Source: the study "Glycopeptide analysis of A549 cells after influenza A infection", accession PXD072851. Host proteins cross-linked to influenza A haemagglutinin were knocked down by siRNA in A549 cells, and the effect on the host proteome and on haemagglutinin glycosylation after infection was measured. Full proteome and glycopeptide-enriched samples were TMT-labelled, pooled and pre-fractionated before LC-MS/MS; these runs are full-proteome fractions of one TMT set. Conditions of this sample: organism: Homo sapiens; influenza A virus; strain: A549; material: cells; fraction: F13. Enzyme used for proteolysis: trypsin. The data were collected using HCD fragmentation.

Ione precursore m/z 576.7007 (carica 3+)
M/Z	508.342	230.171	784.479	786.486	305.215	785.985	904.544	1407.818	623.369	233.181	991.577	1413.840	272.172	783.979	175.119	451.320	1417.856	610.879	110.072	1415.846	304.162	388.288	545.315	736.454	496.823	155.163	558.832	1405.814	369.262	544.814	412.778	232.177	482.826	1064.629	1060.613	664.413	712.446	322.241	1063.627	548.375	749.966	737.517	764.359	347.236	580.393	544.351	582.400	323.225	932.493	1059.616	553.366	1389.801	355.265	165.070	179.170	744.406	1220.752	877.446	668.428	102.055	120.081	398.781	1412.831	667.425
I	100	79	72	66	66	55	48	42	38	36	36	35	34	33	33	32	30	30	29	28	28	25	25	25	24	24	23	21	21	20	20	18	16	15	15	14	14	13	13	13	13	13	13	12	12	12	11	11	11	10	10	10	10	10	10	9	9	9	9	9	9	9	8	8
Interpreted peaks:
y_1 +K[+304.2071]	451.32
y_2 +G	508.34
y_3 +D	623.37
y_4 +L	736.45
y_6 +PA	904.54
y_7 +S	991.58
b_1 +[+304.2071]-K[+304.2071]	737.52
b_1++	369.26
b_2++ +S	412.78
b_4++ +PA	496.82
b_5++ +L	553.37
b_6 +D	1220.75
b_6++	610.88
intact tag	305.22
Candidate: [+304.2071]-K[+304.2071]SPALDGK[+304.2071]
Certainty: very high
Runners-up: none
Mods: a TMTpro tag on the N-terminus, a TMTpro tag on K1 and a TMTpro tag on K8
Monoisotopic mass: 1727.0763 Da
Share of listed intensity explained: 30%
Observed mass: 1727.080 Da
Residues whose order the peaks leave open: P3-A4